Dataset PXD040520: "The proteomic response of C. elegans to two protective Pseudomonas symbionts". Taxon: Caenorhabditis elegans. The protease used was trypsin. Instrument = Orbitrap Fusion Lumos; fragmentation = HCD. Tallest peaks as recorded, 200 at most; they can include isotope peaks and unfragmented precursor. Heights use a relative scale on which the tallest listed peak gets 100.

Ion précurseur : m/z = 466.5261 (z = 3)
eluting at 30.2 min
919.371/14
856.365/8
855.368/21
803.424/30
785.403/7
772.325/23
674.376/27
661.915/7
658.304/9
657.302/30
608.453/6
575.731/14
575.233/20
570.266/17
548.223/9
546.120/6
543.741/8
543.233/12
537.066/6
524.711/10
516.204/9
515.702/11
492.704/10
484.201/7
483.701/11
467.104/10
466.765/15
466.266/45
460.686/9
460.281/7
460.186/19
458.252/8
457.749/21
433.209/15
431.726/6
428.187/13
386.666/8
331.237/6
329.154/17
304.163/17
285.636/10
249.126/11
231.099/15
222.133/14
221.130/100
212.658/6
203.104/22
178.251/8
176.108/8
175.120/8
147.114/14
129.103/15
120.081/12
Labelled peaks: 175.120 is y1 +R; 304.163 is y2 +E; 433.209 is y3 +E; 570.266 is y4 +H; 285.636 is y4(2+); 657.302 is y5 +S; 329.154 is y5(2+); 772.325 is y6 +D; 386.666 is y6(2+); 919.371 is y7 +M[+15.9949]; 460.186 is y7(2+); 524.711 is y8(2+) +E; 575.233 is y9(2+) +T; 249.126 is b2 +TF; 855.368 is y7-CH4SO; 428.187 is y7-CH4SO(2+); 515.702 is y8-H2O(2+); 543.233 is y9-CH4SO(2+); 221.130 is a2; 203.104 is int(TE-CO); 231.099 is int(TE); 120.081 is imm. F; 222.133 is a2 13C; 460.686 is y7(2+) 13C; 516.204 is y8-H2O(2+) 13C; 575.731 is y9(2+) 13C; 658.304 is y5 13C; 856.365 is y7-CH4SO 13C
Best hit: TFTEM[+15.9949]DSHEER (prob. 99%)
Elemental formula: C56H84N16O24S; Calculated mass: 1396.5565 Da; Mass error: -0.0 ppm; Matched intensity: 62%; Bonds covered: 9 of 10; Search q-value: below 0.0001; From protein: Probable coatomer subunit delta (copd-1, Q09236); Location: 138-148; Taxon: Caenorhabditis elegans; Neutral mass: 1396.556 Da